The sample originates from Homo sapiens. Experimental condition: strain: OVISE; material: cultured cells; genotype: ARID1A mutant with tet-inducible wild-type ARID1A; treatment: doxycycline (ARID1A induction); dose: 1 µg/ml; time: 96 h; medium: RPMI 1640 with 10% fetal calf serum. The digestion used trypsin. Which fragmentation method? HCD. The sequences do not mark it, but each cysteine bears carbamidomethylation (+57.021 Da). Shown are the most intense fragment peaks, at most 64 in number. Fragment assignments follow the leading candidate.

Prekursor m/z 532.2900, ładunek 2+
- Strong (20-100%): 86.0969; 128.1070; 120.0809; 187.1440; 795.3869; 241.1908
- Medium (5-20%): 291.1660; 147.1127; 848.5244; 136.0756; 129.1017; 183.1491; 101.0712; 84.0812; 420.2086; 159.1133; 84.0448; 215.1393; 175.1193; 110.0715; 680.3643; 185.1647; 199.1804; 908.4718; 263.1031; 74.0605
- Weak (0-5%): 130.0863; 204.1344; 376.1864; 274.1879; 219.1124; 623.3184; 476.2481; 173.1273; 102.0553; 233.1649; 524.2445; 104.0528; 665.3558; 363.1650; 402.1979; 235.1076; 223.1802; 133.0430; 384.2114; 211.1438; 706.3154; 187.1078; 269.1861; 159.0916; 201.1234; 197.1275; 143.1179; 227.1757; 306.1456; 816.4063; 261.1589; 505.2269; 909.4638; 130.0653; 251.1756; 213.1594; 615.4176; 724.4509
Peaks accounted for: 147.11 is y1 +K, 204.13 is y2 +G, 291.17 is y3 +S, 420.21 is y4 +E, 680.36 is y6 +FL, 795.39 is y7 +D, 908.47 is y8 +I, 269.19 is b2 +(ac)-LI, 384.21 is b3 +D, 129.10 is y1-H2O, 130.09 is y1-NH3, 187.11 is y2-NH3, 402.20 is y4-H2O, 251.18 is b2-H2O, 128.11 is a1, 241.19 is a2, 233.16 is internal-FL-CO, 235.11 is internal-DF-CO, 261.16 is internal-FL, 263.10 is internal-DF, 376.19 is internal-IDF, 505.23 is internal-DFLE, 84.04 is imm. E-H2O, 84.08 is imm. K-NH3, 86.10 is imm. L/I, 102.06 is imm. E, 120.08 is imm. F
ID: (ac)-LIDFLESGK (prob. 0.99)
Error: +5.4 ppm
Organism: Homo sapiens
Neutral mass: 1062.565 Da